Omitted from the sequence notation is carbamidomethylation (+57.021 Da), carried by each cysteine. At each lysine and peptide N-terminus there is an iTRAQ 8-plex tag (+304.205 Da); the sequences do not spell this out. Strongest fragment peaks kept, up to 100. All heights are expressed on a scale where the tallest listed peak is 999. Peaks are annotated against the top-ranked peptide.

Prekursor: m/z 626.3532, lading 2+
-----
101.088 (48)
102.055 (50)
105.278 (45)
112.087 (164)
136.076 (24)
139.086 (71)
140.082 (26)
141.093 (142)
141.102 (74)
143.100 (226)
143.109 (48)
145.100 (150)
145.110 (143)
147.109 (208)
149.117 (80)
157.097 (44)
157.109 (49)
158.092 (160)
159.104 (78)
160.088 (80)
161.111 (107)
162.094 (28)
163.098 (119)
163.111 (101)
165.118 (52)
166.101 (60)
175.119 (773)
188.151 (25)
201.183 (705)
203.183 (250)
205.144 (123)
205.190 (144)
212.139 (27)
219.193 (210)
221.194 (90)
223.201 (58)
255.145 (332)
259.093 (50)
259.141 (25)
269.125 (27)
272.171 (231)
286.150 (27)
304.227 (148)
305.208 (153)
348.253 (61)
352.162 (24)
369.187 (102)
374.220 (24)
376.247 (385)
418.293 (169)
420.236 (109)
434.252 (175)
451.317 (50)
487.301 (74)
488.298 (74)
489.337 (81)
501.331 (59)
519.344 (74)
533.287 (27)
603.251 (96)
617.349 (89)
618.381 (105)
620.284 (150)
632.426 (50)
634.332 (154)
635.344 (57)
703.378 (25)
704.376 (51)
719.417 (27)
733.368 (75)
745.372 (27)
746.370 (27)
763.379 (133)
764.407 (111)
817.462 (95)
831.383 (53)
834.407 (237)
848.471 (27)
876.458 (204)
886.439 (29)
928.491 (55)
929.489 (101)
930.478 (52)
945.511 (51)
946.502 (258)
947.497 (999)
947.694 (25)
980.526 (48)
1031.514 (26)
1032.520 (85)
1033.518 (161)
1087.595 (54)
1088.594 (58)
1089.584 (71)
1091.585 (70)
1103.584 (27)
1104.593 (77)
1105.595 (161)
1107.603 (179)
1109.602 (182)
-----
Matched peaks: 175.119 [y1+] | 272.171 [y2+] | 533.287 [y4+] | 634.332 [y5+] | 763.379 [y6+] | 876.458 [y7+] | 376.247 [b1+] | 489.337 [b2+] | 618.381 [b3+] | 719.417 [b4+] | 980.526 [b6+] | 157.109 [y1-H2O+] | 158.092 [y1-NH3+] | 255.145 [y2-NH3+] | 369.187 [y3-NH3+] | 745.372 [y6-H2O+] | 848.471 [b5-H2O+] | 348.253 [a1+] | 617.349 [precursor-H2O++] | 102.055 [immonium E] | 112.087 [immonium R-NH3]
Ranked matches:
  AIETFNPR, probability 99%
Calculated mass: 1250.6926 Da
Mass error: -0.6 ppm
Neutral mass: 1250.692 Da
Residues the ladder does not order: F5-N6

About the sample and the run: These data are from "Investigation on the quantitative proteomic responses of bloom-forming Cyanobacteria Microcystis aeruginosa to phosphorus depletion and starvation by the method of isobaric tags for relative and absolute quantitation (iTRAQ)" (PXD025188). Sampled organism(s): Microcystis aeruginosa. Sample conditions: strain: FACHB-905; material: cells; medium: BG-11 with varied phosphorus; time: 7 days; mixed conditions: phosphorus 5.4 mg/L (2 replicates), 0.054 mg/L (3 replicates), 0 mg/L (3 replicates); fraction: SCX fraction 5. Cleavage enzyme: trypsin. MS/MS on Q Exactive HF, fragmentation by HCD.